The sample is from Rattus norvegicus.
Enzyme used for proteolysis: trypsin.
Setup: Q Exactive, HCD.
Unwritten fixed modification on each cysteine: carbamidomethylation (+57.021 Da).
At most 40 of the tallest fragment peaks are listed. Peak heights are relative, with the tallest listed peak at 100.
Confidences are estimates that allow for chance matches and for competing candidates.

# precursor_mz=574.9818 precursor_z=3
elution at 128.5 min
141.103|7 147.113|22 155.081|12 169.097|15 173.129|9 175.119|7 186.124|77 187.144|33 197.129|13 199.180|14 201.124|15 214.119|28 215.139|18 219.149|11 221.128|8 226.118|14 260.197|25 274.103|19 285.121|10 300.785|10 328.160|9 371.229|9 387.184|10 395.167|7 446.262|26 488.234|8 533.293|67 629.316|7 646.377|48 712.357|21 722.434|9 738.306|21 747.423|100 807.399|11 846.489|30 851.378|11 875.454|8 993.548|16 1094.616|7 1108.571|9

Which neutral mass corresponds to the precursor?
(m/z − 1.00728) × 3 = 1721.924 Da.

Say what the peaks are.
mz,ion
747.423,y(7)+
186.124,a(2)+
533.293,y(5)+
646.377,y(6)+
187.144,TL-CO internal
846.489,y(8)+
214.119,b(2)+
446.262,y(4)+
260.197,y(2)+
147.113,y(1)+
712.357,b(7)-H2O+
274.103,SGE internal
215.139,TL internal
993.548,y(9)+
201.124,VT internal
197.129,TL-H2O internal
387.184,LSGE internal
328.160,b(3)+
371.229,y(3)-H2O+
173.129,VT-CO internal
1094.616,y(10)+
629.316,b(6)+

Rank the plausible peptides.
NVNSTLTFVTLSGELK (prob. 0.99)

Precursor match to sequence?
The m/z should be 574.9806 in theory, so the error is +2.1 ppm.

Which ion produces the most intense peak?
Peak at m/z 747.423, assigned y(7)+: the last 7 residues (TLSGELK), charge 1+.

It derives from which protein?
Phenazine biosynthesis-like domain-containing protein (Pbld, Q68G31), residues 96 to 111; number of other genes with the same peptide: 1.

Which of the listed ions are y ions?
y1, y2, y4, y5, y6, y7, y8, y9 and y10.